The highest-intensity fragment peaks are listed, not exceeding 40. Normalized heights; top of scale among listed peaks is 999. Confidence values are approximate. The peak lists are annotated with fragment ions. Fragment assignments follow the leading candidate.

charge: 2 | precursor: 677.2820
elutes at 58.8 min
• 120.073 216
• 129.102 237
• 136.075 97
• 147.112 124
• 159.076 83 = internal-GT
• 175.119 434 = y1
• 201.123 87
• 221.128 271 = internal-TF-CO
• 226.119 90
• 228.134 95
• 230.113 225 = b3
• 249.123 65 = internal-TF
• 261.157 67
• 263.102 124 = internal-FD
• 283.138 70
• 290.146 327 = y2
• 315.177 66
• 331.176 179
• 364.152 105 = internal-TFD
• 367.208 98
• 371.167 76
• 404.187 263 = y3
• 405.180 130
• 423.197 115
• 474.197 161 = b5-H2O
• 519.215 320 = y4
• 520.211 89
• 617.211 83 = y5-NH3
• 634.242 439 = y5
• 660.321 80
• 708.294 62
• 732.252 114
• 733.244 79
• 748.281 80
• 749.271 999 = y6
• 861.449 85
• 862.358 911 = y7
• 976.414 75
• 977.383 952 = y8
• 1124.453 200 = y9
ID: AGTFDLN[Deamidated]DDNDR (confidence 0.99)
Theoretical neutral mass: 1352.5481 Da
Bond coverage: 9 of 11

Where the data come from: Conditions of this sample: organism: Cuerna striata; material: spermatostyles (pooled from several males); extract: SDS-PAGE gel slice, in-gel tryptic digest; fraction: gel slice 3. The digestion used trypsin. The instrument used was Orbitrap Fusion Lumos.